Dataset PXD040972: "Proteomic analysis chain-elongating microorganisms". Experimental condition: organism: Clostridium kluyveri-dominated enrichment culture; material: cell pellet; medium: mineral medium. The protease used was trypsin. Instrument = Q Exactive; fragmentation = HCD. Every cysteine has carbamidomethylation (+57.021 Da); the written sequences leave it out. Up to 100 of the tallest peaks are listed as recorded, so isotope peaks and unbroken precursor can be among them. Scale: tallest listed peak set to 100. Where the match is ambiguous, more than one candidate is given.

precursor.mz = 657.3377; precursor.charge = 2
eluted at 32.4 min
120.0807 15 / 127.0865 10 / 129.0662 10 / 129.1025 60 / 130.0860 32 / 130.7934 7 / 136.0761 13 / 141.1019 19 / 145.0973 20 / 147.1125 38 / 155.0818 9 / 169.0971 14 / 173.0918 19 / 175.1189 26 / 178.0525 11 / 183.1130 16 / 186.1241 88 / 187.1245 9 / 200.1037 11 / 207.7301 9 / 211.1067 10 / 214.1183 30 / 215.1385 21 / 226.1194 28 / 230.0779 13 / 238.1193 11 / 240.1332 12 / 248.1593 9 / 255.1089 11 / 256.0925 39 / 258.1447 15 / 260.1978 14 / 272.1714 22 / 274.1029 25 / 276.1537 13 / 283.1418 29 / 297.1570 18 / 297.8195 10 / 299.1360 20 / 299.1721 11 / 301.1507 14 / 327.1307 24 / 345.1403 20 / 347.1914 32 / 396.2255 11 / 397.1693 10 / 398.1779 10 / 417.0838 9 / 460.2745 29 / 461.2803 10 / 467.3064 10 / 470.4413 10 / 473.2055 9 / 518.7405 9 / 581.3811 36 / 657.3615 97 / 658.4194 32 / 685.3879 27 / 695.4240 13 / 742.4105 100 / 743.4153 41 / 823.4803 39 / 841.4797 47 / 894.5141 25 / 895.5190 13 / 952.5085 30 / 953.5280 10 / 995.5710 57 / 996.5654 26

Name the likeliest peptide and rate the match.
GDTAQVGPQIAEK
Match confidence: very strong
Alternative assignments: n/a

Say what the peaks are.
ion	m/z
y1	147.1125
y2	276.1537
y3	347.1914
y4	460.2745
y6	685.3879
y7	742.4105
y8	841.4797
b3	274.1029
b4	345.1403
b5	473.2055
y1-H2O	129.1025
y1-NH3	130.0860
y2-H2O	258.1447
y9-NH3	952.5085
b3-H2O	256.0925
b4-H2O	327.1307
internal-GPQ	283.1418
internal-AQV	299.1721
internal-TAQ	301.1507
internal-GPQI	396.2255
y4 M+1	461.2803
y7 M+1	743.4153

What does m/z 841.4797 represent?
Peak at m/z 841.4797, assigned y8: the last 8 residues (VGPQIAEK), charge 1+.

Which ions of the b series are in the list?
b3, b4 and b5.

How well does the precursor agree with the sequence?
m/z calculated: 657.3384. Resulting error: -1.1 ppm.

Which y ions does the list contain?
y1, y2, y3, y4, y6, y7 and y8.